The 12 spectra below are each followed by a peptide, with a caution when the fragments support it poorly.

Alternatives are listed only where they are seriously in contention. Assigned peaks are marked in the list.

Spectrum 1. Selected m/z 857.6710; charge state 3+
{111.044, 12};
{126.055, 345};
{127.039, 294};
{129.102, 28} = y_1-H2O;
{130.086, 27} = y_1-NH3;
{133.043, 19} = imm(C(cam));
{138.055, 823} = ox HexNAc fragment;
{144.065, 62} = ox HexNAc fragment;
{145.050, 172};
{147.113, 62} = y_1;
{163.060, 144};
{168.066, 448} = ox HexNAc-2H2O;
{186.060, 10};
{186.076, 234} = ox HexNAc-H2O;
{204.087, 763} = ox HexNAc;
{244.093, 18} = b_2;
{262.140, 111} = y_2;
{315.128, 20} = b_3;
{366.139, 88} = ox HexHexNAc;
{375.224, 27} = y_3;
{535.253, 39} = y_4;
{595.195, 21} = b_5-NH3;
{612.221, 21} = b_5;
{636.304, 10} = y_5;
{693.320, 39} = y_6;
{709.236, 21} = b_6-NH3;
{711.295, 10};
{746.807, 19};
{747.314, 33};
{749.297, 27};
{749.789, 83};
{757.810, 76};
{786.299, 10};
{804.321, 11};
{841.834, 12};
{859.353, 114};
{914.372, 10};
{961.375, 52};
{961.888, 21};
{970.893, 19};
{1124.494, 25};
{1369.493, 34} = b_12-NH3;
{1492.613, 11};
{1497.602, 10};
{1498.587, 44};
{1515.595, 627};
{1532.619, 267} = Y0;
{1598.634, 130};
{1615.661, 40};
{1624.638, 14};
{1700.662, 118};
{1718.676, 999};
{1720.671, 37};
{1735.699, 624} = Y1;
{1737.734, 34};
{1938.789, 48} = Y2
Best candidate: QDAC[+57.0215]HNNGTC[+57.0215]IDK, glycosylated (about 1038 Da of glycan, composition uncertain) (confidence 0.90)

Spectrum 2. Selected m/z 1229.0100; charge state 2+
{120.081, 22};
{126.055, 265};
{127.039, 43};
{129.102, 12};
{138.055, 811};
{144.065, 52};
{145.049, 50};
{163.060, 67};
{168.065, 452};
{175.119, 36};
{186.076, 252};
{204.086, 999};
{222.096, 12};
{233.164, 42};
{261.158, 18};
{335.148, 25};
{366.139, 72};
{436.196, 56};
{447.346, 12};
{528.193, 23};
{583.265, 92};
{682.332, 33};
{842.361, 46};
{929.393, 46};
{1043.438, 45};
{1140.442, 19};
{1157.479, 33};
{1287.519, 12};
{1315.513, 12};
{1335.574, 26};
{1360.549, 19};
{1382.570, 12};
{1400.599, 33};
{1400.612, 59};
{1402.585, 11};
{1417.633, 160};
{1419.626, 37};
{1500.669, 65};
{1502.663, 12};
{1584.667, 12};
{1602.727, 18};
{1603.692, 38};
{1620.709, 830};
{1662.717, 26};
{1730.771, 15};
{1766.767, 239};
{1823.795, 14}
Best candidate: no confident match

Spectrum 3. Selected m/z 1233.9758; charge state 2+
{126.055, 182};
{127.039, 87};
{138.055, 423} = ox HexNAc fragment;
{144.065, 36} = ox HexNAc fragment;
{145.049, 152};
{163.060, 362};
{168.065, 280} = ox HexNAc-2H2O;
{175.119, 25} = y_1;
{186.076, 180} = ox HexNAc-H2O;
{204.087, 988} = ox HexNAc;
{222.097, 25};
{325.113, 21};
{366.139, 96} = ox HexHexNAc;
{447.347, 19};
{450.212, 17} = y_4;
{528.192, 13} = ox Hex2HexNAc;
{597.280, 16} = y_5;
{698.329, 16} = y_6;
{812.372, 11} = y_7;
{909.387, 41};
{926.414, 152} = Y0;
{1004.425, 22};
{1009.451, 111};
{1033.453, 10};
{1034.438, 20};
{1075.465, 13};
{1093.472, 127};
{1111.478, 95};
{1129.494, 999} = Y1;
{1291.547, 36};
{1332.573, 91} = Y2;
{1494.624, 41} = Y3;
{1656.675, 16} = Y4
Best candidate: N[+1540.5285]NTFSGMR (confidence 0.90)
Calculated mass: 2465.9361 Da
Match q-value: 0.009
Residues whose order the peaks leave open: S5-M7

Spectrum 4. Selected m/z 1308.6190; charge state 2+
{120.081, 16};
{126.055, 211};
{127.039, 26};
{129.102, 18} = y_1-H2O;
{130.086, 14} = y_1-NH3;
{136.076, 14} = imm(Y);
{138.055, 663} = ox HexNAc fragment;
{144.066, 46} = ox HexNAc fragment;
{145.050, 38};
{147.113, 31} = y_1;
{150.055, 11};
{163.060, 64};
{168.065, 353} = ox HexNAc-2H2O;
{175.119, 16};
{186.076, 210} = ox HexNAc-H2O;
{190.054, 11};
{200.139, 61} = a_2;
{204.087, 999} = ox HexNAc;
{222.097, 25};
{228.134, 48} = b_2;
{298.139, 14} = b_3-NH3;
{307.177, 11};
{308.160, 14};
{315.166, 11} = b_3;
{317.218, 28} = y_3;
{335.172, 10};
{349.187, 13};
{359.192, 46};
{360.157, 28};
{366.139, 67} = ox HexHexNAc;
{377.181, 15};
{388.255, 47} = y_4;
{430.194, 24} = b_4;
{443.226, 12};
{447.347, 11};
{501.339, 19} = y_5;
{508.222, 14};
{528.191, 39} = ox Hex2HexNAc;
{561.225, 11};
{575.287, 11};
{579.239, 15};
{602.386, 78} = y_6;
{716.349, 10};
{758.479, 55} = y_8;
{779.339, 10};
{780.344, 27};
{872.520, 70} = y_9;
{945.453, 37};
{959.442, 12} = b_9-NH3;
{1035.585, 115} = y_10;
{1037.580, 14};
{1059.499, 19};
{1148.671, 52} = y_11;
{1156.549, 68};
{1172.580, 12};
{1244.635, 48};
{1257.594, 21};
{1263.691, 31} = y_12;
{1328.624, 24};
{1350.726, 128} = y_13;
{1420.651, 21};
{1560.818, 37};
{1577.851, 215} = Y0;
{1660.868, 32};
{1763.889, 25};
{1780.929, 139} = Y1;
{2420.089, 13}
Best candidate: NISDIYNGVTIAGIK, glycosylated (about 1038 Da of glycan, composition uncertain) (confidence 0.90)

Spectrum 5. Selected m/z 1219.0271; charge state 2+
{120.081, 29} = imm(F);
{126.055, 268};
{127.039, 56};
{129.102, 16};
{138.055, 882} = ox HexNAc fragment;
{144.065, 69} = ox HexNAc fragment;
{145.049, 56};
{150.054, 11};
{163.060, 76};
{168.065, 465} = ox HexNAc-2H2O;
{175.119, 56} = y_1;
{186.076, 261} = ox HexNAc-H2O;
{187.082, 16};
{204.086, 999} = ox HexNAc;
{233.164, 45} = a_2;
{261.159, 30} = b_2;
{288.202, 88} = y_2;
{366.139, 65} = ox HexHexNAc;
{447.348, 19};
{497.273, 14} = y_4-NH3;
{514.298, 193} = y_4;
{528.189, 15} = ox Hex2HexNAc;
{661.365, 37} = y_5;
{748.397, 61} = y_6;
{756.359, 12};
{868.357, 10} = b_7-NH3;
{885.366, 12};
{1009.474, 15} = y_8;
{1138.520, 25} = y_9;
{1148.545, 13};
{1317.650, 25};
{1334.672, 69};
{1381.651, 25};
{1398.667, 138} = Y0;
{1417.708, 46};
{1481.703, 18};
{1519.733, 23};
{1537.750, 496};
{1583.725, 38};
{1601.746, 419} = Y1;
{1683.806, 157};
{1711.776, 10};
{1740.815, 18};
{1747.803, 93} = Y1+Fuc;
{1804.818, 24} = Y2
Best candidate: IFEN[+1038.3751]M[+15.9949]SFPELR (confidence 0.90)
Calculated mass: 2436.0401 Da
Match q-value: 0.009
Residues whose order the peaks leave open: I1-F2, N4-M5, P8-E9

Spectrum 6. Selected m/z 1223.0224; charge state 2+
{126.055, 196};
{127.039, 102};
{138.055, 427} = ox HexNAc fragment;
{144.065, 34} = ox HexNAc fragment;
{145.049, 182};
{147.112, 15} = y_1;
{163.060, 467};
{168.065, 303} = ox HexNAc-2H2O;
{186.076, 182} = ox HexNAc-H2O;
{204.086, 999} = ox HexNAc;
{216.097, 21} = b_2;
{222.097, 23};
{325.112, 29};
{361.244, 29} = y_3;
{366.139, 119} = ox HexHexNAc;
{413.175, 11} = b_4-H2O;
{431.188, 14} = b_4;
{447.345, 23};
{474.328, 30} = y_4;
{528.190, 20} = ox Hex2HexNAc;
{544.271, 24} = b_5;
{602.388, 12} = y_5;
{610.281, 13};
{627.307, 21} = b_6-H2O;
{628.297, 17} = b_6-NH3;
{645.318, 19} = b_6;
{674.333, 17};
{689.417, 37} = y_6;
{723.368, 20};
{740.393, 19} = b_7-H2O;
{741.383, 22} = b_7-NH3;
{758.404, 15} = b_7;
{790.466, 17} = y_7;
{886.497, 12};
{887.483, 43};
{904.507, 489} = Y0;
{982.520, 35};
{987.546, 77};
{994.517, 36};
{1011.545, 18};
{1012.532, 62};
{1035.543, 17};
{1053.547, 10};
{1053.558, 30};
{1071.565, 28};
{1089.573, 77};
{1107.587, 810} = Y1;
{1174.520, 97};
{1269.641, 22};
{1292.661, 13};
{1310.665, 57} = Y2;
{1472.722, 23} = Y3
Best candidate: N[+1540.5285]TSQLTLK (confidence 0.90)
Calculated mass: 2444.0311 Da
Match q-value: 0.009
Protein: alpha-1,2-Mannosidase (LOC118277199, A0A9R0DGD9)
Residues whose order the peaks leave open: none

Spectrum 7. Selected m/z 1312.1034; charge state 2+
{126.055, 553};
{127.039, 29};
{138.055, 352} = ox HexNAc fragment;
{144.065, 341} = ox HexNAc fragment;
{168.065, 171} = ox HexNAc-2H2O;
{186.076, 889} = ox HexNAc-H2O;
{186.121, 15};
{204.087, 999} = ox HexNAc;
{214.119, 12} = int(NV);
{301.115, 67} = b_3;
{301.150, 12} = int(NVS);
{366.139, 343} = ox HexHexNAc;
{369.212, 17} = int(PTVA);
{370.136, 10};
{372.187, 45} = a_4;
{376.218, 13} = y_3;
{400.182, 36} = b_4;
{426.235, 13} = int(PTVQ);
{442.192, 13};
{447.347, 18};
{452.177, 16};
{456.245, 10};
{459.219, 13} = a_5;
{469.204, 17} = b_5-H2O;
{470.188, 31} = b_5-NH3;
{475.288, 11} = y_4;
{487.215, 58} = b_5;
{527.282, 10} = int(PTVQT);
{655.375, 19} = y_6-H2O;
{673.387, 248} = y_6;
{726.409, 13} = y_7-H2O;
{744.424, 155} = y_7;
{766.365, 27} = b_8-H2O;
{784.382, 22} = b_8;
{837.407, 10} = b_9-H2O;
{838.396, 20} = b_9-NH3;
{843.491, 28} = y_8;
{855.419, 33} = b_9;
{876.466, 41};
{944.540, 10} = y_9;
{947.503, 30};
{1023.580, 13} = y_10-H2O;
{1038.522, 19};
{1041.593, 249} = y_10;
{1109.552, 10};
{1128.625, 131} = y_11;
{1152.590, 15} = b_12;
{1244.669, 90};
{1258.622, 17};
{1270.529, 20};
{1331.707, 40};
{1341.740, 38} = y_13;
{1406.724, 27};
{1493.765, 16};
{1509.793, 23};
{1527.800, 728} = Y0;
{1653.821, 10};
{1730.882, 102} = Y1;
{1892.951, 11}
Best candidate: ADN[+1095.3966]VSPTVAPTVQTK (confidence 0.90)
Calculated mass: 2622.1906 Da
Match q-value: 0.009
Residues whose order the peaks leave open: A1-D2, P10-T11, Q13-K15

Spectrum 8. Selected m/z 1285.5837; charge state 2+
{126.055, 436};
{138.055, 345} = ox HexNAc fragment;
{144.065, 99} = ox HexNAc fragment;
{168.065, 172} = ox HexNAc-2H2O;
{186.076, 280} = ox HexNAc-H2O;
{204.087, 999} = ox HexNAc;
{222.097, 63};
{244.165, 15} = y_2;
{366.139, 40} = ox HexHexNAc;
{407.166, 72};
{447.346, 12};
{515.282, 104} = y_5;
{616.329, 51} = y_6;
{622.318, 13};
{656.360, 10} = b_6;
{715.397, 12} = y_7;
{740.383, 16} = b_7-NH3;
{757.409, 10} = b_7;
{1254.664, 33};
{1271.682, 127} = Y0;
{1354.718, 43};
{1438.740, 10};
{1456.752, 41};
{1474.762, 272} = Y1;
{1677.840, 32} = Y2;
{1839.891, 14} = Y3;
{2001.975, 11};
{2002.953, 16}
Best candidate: EISLN[+1298.4760]VTPSSPK (confidence 0.90)
Calculated mass: 2569.1528 Da
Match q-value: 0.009
Residues whose order the peaks leave open: E1-N5, P8-S10, P11-K12

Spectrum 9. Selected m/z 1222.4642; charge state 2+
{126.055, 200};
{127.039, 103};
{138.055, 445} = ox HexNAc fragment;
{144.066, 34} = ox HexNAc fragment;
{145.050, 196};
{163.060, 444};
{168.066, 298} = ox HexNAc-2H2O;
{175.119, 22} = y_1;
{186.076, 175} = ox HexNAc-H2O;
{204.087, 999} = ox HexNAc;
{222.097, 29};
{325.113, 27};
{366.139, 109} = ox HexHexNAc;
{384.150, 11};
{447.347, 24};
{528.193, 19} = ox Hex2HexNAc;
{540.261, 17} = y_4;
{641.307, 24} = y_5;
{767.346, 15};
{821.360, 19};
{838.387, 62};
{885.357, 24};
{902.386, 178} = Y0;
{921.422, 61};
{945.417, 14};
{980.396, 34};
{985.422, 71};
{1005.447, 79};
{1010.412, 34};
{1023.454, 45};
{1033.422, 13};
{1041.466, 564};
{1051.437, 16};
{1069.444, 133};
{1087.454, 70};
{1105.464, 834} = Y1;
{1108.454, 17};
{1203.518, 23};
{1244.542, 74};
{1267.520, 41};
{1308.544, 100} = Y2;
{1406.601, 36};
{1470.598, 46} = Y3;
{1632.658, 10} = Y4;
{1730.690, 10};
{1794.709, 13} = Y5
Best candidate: N[+1540.5285]M[+15.9949]TSMFR via the M+1 peak (confidence 0.90)
Calculated mass: 2441.9071 Da
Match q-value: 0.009
Residues whose order the peaks leave open: N1-M2, S4-F6

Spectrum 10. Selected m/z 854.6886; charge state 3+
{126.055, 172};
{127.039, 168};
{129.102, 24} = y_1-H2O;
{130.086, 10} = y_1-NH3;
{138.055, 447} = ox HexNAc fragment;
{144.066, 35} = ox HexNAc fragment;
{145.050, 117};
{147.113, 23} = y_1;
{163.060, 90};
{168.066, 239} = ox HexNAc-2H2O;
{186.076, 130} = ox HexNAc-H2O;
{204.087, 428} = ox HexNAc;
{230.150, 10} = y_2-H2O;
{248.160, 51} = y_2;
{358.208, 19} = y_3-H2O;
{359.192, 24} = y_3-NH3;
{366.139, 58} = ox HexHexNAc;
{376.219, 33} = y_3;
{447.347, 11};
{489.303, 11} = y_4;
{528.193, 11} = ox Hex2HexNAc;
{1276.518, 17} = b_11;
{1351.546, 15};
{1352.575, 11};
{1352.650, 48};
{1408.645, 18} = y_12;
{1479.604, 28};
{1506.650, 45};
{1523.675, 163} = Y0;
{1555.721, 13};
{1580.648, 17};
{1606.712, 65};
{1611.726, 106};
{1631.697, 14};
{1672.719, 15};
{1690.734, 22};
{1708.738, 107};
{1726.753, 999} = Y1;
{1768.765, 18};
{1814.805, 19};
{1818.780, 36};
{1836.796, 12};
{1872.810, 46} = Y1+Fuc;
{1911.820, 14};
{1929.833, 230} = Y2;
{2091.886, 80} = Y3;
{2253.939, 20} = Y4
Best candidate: DGSDERN[+1038.3751]C[+57.0215]TIQTK (confidence 0.90)
Calculated mass: 2561.0433 Da
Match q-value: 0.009
Residues whose order the peaks leave open: G2-T9

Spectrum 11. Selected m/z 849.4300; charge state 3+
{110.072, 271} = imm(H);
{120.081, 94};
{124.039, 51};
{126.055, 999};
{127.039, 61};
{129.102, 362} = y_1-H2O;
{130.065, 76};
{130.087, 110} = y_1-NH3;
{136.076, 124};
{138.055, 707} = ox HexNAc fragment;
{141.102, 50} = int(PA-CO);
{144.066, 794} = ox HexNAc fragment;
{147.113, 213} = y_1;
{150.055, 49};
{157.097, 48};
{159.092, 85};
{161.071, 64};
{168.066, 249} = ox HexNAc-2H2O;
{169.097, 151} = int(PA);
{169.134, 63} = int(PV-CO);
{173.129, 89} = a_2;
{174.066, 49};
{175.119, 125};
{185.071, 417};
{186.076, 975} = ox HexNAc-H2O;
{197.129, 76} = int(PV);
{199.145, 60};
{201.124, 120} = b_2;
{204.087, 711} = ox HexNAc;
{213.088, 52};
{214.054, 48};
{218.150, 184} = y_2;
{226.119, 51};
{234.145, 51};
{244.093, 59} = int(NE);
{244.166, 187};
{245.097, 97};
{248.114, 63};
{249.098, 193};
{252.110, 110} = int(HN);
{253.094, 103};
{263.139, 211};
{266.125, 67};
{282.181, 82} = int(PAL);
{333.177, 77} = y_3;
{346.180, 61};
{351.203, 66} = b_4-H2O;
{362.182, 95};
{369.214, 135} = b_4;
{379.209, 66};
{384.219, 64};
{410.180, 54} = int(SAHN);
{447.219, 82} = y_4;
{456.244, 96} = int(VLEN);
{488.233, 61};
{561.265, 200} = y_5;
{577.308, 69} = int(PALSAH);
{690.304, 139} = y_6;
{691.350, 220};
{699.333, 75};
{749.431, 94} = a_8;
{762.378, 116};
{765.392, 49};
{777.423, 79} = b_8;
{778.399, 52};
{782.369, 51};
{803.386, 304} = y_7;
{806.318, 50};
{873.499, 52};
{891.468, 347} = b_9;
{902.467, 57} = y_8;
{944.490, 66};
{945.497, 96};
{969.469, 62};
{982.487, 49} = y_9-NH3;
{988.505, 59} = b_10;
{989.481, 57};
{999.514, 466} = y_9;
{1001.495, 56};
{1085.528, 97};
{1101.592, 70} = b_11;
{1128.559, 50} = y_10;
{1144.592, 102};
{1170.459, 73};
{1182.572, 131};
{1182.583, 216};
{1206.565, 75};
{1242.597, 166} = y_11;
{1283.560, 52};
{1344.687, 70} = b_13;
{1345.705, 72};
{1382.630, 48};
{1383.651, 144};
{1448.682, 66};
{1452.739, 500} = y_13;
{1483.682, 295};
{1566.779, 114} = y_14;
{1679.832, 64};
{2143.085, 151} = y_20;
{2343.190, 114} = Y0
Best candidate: ISPALSAHNPINEPVLENNDAK + O-linked sugar of composition HexNAc1 (+203.079 Da) (site open) (confidence 0.90)

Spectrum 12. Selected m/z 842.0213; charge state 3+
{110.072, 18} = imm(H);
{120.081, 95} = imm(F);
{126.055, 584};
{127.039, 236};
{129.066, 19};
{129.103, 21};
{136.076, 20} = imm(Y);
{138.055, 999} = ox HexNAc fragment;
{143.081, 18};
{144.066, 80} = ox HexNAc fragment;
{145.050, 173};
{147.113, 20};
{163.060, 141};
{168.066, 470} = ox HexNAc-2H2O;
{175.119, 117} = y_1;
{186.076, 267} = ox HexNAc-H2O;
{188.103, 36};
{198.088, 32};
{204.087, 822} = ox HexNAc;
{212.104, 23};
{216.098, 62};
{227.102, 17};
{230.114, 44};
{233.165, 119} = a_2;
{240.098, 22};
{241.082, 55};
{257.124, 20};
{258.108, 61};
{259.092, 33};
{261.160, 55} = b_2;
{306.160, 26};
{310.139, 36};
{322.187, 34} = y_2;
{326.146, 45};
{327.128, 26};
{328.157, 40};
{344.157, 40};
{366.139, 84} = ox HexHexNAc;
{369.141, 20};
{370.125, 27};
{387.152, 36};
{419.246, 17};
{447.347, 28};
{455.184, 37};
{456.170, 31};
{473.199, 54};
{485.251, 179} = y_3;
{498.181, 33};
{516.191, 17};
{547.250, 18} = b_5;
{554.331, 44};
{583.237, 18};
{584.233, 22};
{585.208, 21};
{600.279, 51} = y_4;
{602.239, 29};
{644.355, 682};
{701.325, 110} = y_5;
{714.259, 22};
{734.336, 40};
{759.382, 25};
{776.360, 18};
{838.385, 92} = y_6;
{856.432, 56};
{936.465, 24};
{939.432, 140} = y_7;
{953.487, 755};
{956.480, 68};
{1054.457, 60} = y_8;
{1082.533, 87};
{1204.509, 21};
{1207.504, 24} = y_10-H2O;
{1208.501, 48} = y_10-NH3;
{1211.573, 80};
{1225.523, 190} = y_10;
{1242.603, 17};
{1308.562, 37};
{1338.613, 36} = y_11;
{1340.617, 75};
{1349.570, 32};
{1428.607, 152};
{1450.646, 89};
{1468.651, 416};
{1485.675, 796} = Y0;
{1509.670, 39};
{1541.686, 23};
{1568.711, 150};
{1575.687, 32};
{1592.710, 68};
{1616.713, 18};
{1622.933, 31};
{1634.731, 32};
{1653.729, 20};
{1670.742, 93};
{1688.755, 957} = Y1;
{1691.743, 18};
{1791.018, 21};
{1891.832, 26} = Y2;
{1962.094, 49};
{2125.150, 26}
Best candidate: FLGN[+1038.3751]DTHTDYFR (confidence 0.90)
Calculated mass: 2523.0436 Da
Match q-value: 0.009
Residues whose order the peaks leave open: G3-N4

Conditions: The study covers Spodoptera frugiperda and Trichoplusia ni. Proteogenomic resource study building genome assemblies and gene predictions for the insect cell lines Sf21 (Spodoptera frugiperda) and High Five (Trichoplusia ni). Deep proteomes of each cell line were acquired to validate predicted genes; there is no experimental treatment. Enzymatic digestion was performed using trypsin. Charge deconvolution was applied to those fragments whose charge was readable.